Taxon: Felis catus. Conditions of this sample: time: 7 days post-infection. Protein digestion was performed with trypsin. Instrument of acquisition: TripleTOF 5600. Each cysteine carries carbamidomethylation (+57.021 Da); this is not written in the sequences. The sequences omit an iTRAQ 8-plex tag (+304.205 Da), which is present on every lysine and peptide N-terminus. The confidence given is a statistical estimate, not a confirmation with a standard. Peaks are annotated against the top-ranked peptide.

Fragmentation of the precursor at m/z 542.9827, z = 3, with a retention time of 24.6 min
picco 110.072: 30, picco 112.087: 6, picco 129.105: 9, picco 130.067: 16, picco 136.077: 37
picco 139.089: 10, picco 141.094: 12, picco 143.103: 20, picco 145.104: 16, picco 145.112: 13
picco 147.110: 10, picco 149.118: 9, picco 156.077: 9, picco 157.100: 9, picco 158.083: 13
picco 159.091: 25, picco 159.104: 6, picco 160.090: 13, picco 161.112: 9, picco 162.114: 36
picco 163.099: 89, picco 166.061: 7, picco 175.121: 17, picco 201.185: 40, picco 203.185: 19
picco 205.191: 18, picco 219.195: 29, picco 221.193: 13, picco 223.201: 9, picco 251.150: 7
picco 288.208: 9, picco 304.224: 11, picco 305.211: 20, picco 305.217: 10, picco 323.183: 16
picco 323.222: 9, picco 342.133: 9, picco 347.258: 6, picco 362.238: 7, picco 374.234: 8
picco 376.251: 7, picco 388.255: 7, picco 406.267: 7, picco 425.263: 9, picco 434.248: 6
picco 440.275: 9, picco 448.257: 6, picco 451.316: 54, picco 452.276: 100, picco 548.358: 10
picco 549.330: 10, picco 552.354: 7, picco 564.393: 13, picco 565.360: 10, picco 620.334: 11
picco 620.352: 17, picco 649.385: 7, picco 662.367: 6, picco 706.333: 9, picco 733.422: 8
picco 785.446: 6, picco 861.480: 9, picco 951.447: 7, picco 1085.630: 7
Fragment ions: 451.316: y1, 565.360: y2, 785.446: y4, 452.276: b1, 549.330: b2, 434.248: y5-NH3²⁺, 136.077: Imm-Y, 305.211: cleaved tag
Proposed sequence: FPPPVGYNK (0.95)
Mods: only the fixed ones
Calculated mass: 1625.9391 Da
Precursor mass error: -7.9 ppm
Bond coverage: 5 of 8
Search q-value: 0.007
Taxon: Felis catus
Neutral mass: 1625.926 Da